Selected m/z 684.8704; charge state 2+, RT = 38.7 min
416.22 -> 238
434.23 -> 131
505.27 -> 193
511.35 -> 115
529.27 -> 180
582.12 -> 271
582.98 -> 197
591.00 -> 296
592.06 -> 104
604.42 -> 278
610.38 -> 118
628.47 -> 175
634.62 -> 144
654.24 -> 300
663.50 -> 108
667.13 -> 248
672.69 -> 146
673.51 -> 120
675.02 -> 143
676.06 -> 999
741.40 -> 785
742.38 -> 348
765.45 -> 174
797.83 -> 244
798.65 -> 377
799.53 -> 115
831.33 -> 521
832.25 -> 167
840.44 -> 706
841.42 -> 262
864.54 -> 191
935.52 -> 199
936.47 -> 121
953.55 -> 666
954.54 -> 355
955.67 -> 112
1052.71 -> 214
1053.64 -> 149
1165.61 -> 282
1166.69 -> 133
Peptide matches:
  TSQVLVHVATEGK | very likely
PTMs: none
Formula: C59H101N17O20
Mass error: -10.7 ppm
Bonds covered: 10 of 12
Measured neutral mass: 1367.726 Da
Assigned peaks:
b4	416.22
y4	434.23
y5	505.27
b5-H2O	511.35
b5	529.27
y11++	591.00
y6	604.42
b6-H2O	610.38
b6	628.47
y12++	634.62
p-H2O++	676.06
y7	741.40
y7 iso1	742.38
b7	765.45
y8	840.44
y8 iso1	841.42
b8	864.54
b9	935.52
b9 iso1	936.47
y9	953.55
y9 iso1	954.54
y10	1052.71
y10 iso1	1053.64
b11	1165.61
b11 iso1	1166.69

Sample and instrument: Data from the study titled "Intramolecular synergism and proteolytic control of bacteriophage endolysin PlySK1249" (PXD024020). Species listed for the study: Streptococcus agalactiae FSL S3-026 and Streptococcus dysgalactiae subsp. equisimilis SK1249. Peptidoglycan digests were filtered (5 kDa) and C18-desalted; gel bands and FASP-digested fractions were trypsin-digested. Nano-LC C18 reversed phase, data-dependent HCD on Q Exactive Plus or Orbitrap Fusion. The protease used was trypsin. MS2 resolution: low (0.5 m/z tolerance).